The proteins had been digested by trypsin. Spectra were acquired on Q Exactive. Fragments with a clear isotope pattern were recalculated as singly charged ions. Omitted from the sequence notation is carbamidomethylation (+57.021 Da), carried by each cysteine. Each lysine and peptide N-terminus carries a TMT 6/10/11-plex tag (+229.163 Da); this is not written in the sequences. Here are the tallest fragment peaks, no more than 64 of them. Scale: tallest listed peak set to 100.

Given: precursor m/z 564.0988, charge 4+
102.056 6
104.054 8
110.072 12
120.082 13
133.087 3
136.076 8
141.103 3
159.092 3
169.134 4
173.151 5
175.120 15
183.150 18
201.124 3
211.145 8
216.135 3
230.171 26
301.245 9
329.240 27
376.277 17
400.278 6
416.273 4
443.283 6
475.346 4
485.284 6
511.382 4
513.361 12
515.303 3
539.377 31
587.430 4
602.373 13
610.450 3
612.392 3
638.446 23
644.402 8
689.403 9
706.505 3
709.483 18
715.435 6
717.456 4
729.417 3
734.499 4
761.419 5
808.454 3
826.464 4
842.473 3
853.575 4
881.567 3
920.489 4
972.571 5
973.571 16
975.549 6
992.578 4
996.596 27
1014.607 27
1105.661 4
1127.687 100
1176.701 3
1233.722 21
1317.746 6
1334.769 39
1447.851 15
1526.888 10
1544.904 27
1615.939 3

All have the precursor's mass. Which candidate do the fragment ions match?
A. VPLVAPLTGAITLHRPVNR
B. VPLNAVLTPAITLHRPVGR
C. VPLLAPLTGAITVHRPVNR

(A)
Matched b and y ion counts: 14 for A, 3 for B and 4 for C.

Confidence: 0.99
Labelled peaks:
175.120  y1
485.284  y4
992.578  y8
1105.661  y9
1176.701  y10
1233.722  y11
1334.769  y12
1447.851  y13
1544.904  y14
1615.939  y15
329.240  b1
539.377  b3
638.446  b4
709.483  b5
761.419  y6-NH3
975.549  y8-NH3
1317.746  y12-NH3
1526.888  y14-H2O
301.245  a1
511.382  a3
610.450  a4
183.150  internal PL-CO
211.145  internal PL
110.072  imm H
230.171  intact tag